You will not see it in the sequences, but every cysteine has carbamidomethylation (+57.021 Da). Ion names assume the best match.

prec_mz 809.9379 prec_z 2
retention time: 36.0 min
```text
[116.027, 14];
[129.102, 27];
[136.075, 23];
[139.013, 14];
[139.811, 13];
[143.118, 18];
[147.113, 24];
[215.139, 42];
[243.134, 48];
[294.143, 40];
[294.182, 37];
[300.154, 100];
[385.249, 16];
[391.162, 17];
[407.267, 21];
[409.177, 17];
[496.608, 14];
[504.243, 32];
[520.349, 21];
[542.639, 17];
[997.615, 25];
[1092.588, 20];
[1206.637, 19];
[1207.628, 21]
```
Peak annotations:
129.102	y1-18
147.113	y1
215.139	a2
243.134	b2
294.182	y2
300.154	b3
407.267	y3
520.349	y4
1092.588	y9
1206.637	y10
Likeliest peptide: IEGINSEENLLLFK
Chance of being right: 0.99
PTMs: none
Formula: C73H119N17O24
Calculated monoisotopic mass: 1617.8614 Da
Matched intensity: 56%

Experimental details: The specimen is from Anncaliia algerae. The sample: material: purified polar tubes from germinated spores; extract: total extract: 2.5% SDS with 100 mM DTT. The proteins underwent trypsin digestion. Instrument and fragmentation method: Q Exactive HF, HCD.